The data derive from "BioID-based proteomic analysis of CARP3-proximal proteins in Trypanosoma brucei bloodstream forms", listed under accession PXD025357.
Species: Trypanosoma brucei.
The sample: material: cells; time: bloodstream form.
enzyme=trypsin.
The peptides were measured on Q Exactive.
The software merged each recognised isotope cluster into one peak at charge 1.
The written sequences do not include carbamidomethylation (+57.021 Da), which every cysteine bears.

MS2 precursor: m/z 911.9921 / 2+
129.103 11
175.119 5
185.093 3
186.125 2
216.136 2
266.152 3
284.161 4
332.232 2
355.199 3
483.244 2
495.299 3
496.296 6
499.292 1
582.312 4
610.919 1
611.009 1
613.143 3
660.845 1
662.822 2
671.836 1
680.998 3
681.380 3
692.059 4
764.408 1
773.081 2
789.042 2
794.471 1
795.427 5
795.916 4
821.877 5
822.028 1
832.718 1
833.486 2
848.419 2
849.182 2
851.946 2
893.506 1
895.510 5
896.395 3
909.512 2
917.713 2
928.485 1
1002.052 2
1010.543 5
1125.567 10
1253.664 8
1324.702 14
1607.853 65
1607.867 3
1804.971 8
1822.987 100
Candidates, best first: {"SKPSVAKDDTLVVNGHR": "99%"}
PTMs: none | Elemental formula: C77H131N25O26 | Calculated monoisotopic mass: 1821.9697 Da | Share of listed intensity explained: 74% | Cleavages seen: 11 of 16 | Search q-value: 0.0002 | Source protein: Glyceraldehyde-3-phosphate dehydrogenase, glycosomal (P22512) | Protein positions: 68-84 | Species: Trypanosoma brucei | Precursor neutral mass: 1821.970 Da | Order not shown by the fragments: S1-K2, P3-V5, N14-H16
Peak assignments:
* 175.12 = y1
* 185.09 = internal PS
* 216.14 = b2
* 266.15 = internal PSV-H2O
* 284.16 = internal PSV
* 355.20 = internal PSVA
* 483.24 = y4
* 499.29 = b5
* 582.31 = y5
* 681.38 = y6
* 794.47 = y7
* 795.92 = y15-NH3++
* 895.51 = y8
* 928.49 = b9
* 1010.54 = y9
* 1125.57 = y10
* 1253.66 = y11
* 1324.70 = y12
* 1607.85 = y15
* 1822.99 = precursor